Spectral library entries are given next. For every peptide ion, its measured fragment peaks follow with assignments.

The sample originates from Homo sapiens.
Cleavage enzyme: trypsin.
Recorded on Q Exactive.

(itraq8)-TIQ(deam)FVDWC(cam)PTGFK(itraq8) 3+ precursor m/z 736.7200
	102.055	7
	110.072	11
	130.065	58
	132.081	17
	133.043	12 "Imm-C(cam)"
	136.076	21
	139.086	9
	141.093	18
	141.103	7
	143.100	18
	145.100	21
	145.110	9
	147.109	21
	149.117	7
	157.097	11
	159.092	100 "Imm-W"
	159.104	12
	160.088	7
	161.111	7
	162.095	9
	163.111	11
	167.081	9
	171.113	8
	175.119	15
	185.092	10
	187.087	7
	199.108	9
	201.183	48
	203.184	28
	205.190	12
	219.193	31
	221.194	21
	238.119	12 "int(PTG-H2O)"
	255.086	14
	256.129	10 "int(PTG)"
	257.093	6
	259.093	12
	305.209	21 "cleaved tag"
	388.244	11
	404.277	9
	406.258	10 "b1"
	418.293	16
	420.237	8
	451.315	74 "y1"
	452.324	7
	489.291	9
	507.306	12
	515.270	9
	519.343	7 "b2"
	548.372	7
	564.398	18
	598.390	7 "y2"
	635.435	10
	648.385	21 "b3"
	655.411	12 "y3"
	701.353	9
	704.434	7
	722.470	12
	756.450	8 "y4"
	795.456	16 "b4"
	819.524	28
	853.508	22 "y5"
	868.469	7
	1009.549	29 "b6"
Match confidence: 0.99

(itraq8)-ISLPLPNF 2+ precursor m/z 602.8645
	110.071	51
	124.080	5
	125.071	6
	133.085	23
	136.076	19
	139.086	11
	141.092	7
	141.102	6
	143.100	28
	145.100	22
	145.110	12
	147.108	26
	158.081	8
	159.091	9
	159.103	8
	160.087	62
	161.111	7
	162.094	42
	163.109	6
	166.086	11 "y1"
	167.081	18
	175.118	12
	177.113	7
	184.109	10
	201.183	38
	203.182	9
	211.144	5
	212.103	100
	213.086	6
	218.335	5
	219.193	28
	221.194	10
	223.200	5
	230.113	7
	253.078	7
	255.086	37
	257.093	36
	259.093	37
	263.102	11 "y2-NH3"
	279.098	5
	280.128	28 "y2"
	288.204	6
	300.699	6
	305.208	30 "cleaved tag"
	314.150	10
	323.220	12
	360.155	12 "y3-NH3"
	377.181	56 "y3"
	390.296	7 "a1"
	418.293	89 "b1"
	451.317	12
	475.313	11
	487.313	36 "b2-H2O"
	505.323	31 "b2"
	572.400	7
	588.399	11
	590.416	11 "a3"
	600.400	44 "b3-H2O"
	618.409	59 "b3"
	671.436	11
	715.458	24 "b4"
	800.545	9 "a5"
	828.548	24 "b5"
	922.471	6
Match confidence: 0.95
Runners-up: (itraq8)-LSLPLPNF, probability 0.05

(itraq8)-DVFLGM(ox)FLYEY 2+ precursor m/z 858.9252
	101.071	18
	102.055	9 "Imm-E"
	110.072	11
	136.076	89 "Imm-Y"
	139.087	10
	141.093	24
	141.102	11
	143.101	23
	145.100	13
	147.109	27
	155.082	11
	159.092	27
	159.104	9
	160.088	24
	162.094	31
	175.119	19
	185.093	17
	199.107	10
	201.123	10
	201.182	42
	203.183	27
	205.190	11
	219.193	33
	221.194	11
	247.108	11
	253.079	29
	255.087	74
	257.093	43
	259.093	100
	261.099	8
	265.119	22
	280.096	12
	288.204	8
	293.112	45 "y2-H2O"
	305.211	23 "cleaved tag"
	311.139	12
	334.178	9
	384.180	19
	386.182	8
	393.147	11
	395.151	9
	397.158	55
	404.280	10
	418.294	21
	418.743	20
	419.160	9
	420.235	43 "b1"
	449.108	10
	451.314	59
	455.213	10
	457.219	21
	519.304	12 "b2"
	547.337	10
	548.374	16
	564.396	12
	616.355	8
	634.370	9
	666.372	26 "b3"
	779.457	25 "b4"
	836.477	46 "b5"
	905.475	10
	972.525	10
	983.511	29 "b6"
	1130.579	9 "b7"
Match confidence: 0.99